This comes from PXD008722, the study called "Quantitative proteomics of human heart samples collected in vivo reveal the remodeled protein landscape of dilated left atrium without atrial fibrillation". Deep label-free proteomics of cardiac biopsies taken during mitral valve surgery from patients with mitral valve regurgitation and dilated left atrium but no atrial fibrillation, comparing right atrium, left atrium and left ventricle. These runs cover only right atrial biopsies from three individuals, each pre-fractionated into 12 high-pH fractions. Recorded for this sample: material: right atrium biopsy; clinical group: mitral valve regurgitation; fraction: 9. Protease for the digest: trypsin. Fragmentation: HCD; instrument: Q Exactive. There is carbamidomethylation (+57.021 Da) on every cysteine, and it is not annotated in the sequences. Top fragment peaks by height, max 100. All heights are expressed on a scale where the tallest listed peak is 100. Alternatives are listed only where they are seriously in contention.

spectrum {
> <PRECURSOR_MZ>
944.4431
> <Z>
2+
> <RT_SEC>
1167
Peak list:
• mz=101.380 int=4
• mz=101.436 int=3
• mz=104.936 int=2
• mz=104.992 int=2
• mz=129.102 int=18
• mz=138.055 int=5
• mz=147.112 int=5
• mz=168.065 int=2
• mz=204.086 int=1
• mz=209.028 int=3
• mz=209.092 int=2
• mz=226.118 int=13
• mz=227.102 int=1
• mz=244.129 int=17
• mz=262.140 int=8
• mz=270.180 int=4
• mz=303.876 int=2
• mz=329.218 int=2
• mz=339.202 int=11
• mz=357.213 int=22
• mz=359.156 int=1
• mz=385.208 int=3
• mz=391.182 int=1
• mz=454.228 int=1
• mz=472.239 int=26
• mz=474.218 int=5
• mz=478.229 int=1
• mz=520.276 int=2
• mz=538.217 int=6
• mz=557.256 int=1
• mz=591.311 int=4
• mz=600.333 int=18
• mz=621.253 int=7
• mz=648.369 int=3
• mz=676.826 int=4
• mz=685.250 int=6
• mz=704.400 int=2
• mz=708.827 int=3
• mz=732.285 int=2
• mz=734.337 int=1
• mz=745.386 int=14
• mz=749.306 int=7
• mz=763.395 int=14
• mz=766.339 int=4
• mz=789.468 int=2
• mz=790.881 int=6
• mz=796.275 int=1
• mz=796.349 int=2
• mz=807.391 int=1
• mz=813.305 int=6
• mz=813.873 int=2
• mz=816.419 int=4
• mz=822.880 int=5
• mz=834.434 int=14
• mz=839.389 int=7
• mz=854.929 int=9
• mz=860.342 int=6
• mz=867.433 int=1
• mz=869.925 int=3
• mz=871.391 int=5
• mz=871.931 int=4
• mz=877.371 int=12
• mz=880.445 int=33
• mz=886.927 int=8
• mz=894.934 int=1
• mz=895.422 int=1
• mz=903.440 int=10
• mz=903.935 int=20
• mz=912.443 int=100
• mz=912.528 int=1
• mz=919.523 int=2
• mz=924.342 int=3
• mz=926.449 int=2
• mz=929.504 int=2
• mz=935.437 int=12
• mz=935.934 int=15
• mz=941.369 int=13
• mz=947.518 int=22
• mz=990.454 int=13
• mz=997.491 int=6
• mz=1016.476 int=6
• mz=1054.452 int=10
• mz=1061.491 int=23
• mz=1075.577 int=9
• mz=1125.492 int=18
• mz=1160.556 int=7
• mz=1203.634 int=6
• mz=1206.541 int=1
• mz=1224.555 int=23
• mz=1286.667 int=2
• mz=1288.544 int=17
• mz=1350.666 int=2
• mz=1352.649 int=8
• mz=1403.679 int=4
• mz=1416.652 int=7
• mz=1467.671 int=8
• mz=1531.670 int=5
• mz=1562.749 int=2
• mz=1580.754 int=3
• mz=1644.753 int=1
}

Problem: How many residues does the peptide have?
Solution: Peptide length = 15 residues.

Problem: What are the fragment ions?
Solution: 912.443: precursor-CH4SO++ | 472.239: b4+ | 1224.555: y10-CH4SO+ | 1061.491: y9-CH4SO+ | 947.518: b8+ | 357.213: b3+ | 1125.492: y9+ | 129.102: y1-H2O+ | 600.333: b5+ | 244.129: b2+ | 1288.544: y10+ | 935.934: precursor-NH3++ | 834.434: b7+ | 763.395: b6+ | 745.386: b6-H2O+ | 941.369: y7+ | 226.118: b2-H2O+ | 990.454: y8-CH4SO+ | 877.371: y7-CH4SO+ | 935.437: precursor-H2O++ | 339.202: b3-H2O+ | 1054.452: y8+ | 1075.577: b9+ | 854.929: y14-CH4SO++ | 1467.671: y12-CH4SO+ | 1352.649: y11-CH4SO+ | 262.140: y2+ | 886.927: y14++ | 1416.652: y11+ | 749.306: y6-CH4SO+ | 621.253: y5-CH4SO+ | 813.305: y6+ | 790.881: y13-CH4SO++ | 538.217: y4+ | 685.250: y5+ | 1203.634: b10+ | 147.112: y1+ | 822.880: y13++ | 474.218: y4-CH4SO+ | 871.391: b14++ | 1531.670: y12+ | 766.339: y12++ | 676.826: y11-CH4SO++ | 816.419: b7-H2O+ | 924.342: y7-NH3+ | 708.827: y11++ | 1580.754: y13-CH4SO+ | 929.504: b8-H2O+ | 919.523: a8+ | 813.873: b13++ | 1562.749: b13-CH4SO+ | 1350.666: b11+ | 329.218: a3+ | 1286.667: b11-CH4SO+ | 520.276: internal LDKY | 1644.753: y13+ | 478.229: internal DKYA | 391.182: y3+ | 734.337: y12-CH4SO++ | 796.275: y6-NH3+ | 227.102: b2-NH3+ | 454.228: b4-H2O+

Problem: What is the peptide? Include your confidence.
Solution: DKLDKYAIQQM[+15.9949]M[+15.9949]EDK
ID confidence: 0.99

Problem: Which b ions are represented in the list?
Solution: b2, b3, b4, b5, b6, b7, b8, b9, b10, b11, b13 and b14.